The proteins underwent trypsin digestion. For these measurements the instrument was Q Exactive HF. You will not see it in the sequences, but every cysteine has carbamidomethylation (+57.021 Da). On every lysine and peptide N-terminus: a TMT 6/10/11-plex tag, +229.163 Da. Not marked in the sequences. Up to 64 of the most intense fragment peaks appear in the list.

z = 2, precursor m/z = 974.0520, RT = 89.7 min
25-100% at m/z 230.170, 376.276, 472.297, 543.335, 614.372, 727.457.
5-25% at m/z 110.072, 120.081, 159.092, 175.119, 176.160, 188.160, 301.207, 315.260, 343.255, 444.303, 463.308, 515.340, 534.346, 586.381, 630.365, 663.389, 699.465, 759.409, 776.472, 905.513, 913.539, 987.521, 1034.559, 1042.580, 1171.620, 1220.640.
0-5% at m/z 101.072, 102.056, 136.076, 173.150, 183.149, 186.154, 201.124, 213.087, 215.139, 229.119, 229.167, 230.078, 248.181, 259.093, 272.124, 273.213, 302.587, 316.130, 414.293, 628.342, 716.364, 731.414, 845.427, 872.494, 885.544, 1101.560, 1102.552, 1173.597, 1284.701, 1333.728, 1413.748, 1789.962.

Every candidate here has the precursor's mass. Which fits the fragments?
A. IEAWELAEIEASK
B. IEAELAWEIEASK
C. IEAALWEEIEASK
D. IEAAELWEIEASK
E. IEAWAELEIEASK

Answer: C, IEAALWEEIEASK. How many b and y ions match? 13 for A, 13 for B, 19 for C, 15 for D and 13 for E.

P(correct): 99%
Assignments: [(230.170, "whole tag"), (614.372, "b4"), (472.297, "b2"), (727.457, "b5"), (543.335, "b3"), (376.276, "y1"), (343.255, "b1"), (315.260, "a1"), (534.346, "y3"), (463.308, "y2"), (663.389, "y4"), (1171.620, "b8"), (1042.580, "b7"), (1034.559, "y7"), (776.472, "y5"), (913.539, "b6"), (444.303, "a2"), (586.381, "a4"), (515.340, "a3"), (1220.640, "y8"), (905.513, "y6"), (699.465, "a5"), (159.092, "immonium W"), (102.056, "immonium E"), (885.544, "a6"), (1333.728, "y9"), (316.130, "internal WE"), (1284.701, "b9"), (259.093, "internal EE"), (1413.748, "b10"), (272.124, "internal EAA")]
Probably mixed in: AISEELDNALNDITSL (2+), giving b2 414.293, b4 630.365, b5 759.409, b6 872.494, b7 987.521, b8 1101.560